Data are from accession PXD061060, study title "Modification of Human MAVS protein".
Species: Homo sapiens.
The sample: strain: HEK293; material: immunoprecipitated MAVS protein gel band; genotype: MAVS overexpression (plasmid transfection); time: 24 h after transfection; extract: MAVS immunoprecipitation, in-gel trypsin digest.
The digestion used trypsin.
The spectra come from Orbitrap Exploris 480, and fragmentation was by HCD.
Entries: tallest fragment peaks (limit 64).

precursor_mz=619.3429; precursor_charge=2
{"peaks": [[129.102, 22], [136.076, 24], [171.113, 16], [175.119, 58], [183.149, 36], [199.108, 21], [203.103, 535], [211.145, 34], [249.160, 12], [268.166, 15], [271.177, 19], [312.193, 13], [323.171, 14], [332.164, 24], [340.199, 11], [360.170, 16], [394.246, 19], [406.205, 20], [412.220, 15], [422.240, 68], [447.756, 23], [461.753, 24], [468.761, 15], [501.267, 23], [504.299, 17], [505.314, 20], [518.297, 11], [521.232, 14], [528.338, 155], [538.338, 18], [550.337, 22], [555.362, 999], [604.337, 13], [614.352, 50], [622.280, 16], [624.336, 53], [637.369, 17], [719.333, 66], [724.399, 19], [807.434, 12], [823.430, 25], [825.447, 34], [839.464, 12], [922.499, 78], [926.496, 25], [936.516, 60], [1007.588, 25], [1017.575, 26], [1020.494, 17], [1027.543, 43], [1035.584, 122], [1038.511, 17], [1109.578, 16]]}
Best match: LPTSSKPPGAVPS [99%]
Intensity explained: 39%
Backbone bonds with an ion: 6 of 12
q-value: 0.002
Organism: Homo sapiens
Peptide ends: one end was not made by the enzyme
Residues whose order the peaks leave open: L1-P2, S5-K6, P7-A10, P12-S13
Fragment matches:
183.149  a2+
203.103  y2+
211.145  b2+
268.166  int AVP
312.193  b3+
323.171  int PPGA
412.220  y5-H2O+
422.240  int PPGAV
468.761  b10++
501.267  int PTSSK
518.297  b11++
614.352  b6+
624.336  y7+
839.464  y9+
926.496  y10+
936.516  b10+
1007.588  a11+
1017.575  b11-H2O+
1027.543  y11+
1035.584  b11+